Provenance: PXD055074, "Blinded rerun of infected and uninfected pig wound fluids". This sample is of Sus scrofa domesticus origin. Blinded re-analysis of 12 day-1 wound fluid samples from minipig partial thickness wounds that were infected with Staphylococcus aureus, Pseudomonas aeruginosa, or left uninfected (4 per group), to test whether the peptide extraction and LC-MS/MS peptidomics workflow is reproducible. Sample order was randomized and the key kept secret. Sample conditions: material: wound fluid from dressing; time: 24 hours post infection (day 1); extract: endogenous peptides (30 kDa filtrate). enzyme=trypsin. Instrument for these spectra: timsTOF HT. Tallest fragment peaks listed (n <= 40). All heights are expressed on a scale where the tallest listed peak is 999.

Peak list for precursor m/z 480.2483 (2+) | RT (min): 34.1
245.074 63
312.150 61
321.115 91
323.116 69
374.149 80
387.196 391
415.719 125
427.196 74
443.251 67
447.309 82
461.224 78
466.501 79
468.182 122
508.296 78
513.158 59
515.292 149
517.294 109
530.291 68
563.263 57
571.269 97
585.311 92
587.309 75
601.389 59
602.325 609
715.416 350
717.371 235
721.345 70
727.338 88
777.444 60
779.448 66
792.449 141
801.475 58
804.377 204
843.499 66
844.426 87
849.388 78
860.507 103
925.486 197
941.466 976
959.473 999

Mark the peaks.
y3+ (387.196), y4+ (515.292), y5+ (602.325), y6+ (715.416), y7++ (415.719), b2+ (245.074), precursor+ (959.473)

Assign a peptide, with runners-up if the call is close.
#1 EDLSKPDR, 99%

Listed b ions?
b2.

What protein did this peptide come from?
Fibrinogen gamma chain (FGG, A0A8D1JIK3), residues 98 to 105 (not unique: other genes encoding it, 2).

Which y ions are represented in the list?
y3, y4, y5, y6 and y7.